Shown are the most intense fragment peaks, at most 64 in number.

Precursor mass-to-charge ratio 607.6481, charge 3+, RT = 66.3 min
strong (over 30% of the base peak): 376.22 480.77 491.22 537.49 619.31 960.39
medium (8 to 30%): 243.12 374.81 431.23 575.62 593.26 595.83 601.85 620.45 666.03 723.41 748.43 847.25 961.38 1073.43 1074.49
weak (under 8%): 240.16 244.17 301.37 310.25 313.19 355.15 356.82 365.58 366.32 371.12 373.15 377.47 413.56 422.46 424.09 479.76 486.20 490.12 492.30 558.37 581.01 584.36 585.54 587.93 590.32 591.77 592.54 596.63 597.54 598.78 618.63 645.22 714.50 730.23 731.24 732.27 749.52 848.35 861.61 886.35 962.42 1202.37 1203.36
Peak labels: 537.49 b8 2+, 491.22 y2, 480.77 b7 2+, 960.39 b7, 619.31 y3, 376.22 y1, 723.41 b11 2+, 748.43 y4, 1073.43 b8, 961.38 b7 13C, 847.25 b6, 431.23 y5 2+, 666.03 b10 2+, 593.26 b9-H2O 2+ or b9-NH3 2+, 374.81 y4 2+, 620.45 y3 13C, 1074.49 b8 13C, 310.25 y3 2+, 492.30 y2 13C, 848.35 b6 13C, 424.09 b6 2+, 645.22 b4, 749.52 y4 13C
Potential peptides:
* [+229.1629]-DDANSDILEQDK[+229.1629] (confidence 0.99)
Modifications: a TMT 6/10/11-plex tag on the N-terminus and a TMT 6/10/11-plex tag on K12
Precursor mass error: +1.1 ppm
Intensity explained: 72%
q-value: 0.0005
Source protein: Nuclear receptor coactivator 7 (Ncoa7, Q6DFV7)
Protein positions: 46-57
Species: Mus musculus
Order not shown by the fragments: D1-N4, S5-D6

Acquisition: The study covers Homo sapiens and Mus musculus. Sample conditions: material: hippocampus; tmt channels: Ubqln2 knockout and wild type littermates mixed; method: TMT10-plex SPS-MS3, Orbitrap Fusion; fraction: 4. Proteins were digested with trypsin. Fragmentation mode: CID. MS2 resolution: low (0.5 m/z tolerance).